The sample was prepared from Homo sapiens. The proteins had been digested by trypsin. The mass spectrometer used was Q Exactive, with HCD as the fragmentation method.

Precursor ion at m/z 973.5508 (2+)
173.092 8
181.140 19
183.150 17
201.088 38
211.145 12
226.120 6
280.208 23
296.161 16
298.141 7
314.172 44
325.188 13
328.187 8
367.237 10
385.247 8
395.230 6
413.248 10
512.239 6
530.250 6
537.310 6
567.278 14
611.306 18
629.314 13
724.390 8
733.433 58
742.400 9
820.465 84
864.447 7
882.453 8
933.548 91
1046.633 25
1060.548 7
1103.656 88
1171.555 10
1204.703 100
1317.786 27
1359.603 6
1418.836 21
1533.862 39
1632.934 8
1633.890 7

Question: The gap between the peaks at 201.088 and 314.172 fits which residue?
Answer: Between the peaks lies a gap of 113.084, matching leucine or isoleucine (L/I), for which the residue mass is 113.084.

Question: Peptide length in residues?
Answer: It contains 18 residues.

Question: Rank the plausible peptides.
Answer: EALVDTLTGILSPVQEVR[+6.0201], confident

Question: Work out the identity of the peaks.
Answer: 181.140 (y1+) | 280.208 (y2+) | 537.310 (y4+) | 733.433 (y6+) | 820.465 (y7+) | 933.548 (y8+) | 1046.633 (y9+) | 1103.656 (y10+) | 1204.703 (y11+) | 1317.786 (y12+) | 1418.836 (y13+) | 1533.862 (y14+) | 1632.934 (y15+) | 201.088 (b2+) | 314.172 (b3+) | 629.314 (b6+) | 742.400 (b7+) | 296.161 (b3-H2O+) | 395.230 (b4-H2O+) | 611.306 (b6-H2O+) | 724.390 (b7-H2O+) | 882.453 (b9-H2O+) | 173.092 (a2+) | 325.188 (int(PVQ)) | 328.187 (int(LVD)) | 385.247 (int(LTGI))

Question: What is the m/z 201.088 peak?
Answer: The identity of the m/z 201.088 peak is b2+: the first 2 residues (EA), charge 1+.

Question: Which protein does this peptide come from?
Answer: Importin-9 (IPO9, Q96P70), residues 23 to 40.

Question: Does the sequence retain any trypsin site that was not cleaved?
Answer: None.